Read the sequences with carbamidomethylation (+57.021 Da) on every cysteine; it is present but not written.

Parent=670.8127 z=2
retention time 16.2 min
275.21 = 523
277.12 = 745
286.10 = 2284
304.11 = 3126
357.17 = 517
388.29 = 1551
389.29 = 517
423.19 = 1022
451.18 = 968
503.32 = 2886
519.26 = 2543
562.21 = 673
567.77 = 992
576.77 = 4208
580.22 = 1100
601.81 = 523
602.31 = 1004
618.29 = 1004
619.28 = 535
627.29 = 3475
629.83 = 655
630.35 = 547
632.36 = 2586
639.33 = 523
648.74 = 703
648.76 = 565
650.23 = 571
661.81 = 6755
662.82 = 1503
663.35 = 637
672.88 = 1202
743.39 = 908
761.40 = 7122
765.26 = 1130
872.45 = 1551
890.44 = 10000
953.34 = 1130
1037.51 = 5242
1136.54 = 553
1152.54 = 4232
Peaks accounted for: 275.21 y2, 388.29 y3, 503.32 y4, 632.36 y5, 761.40 y6, 890.44 y7, 1037.51 y8, 519.26 y8++, 1152.54 y9, 576.77 y9++, 627.29 y10++, 304.11 b3, 451.18 b4, 580.22 b5, 953.34 b8, 743.39 y6-H2O, 567.77 y9-H2O++, 618.29 y10-H2O++, 286.10 b3-H2O, 562.21 b5-H2O, 423.19 a4, 661.81 prec-H2O++, 277.12 internal-FE
Top hit: STDFEEEDIKK (99%)
Formula: C57H89N13O24
Monoisotopic mass: 1339.6143 Da
Share of listed intensity explained: 83%
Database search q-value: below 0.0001
Neutral mass: 1339.611 Da

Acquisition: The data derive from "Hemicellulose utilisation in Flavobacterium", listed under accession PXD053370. Derived from Flavobacterium sp. F52. Recorded for this sample: material: whole cells; medium: minimal A medium with glucose. Enzyme used for proteolysis: trypsin. Mass spectrometer used: Orbitrap Fusion.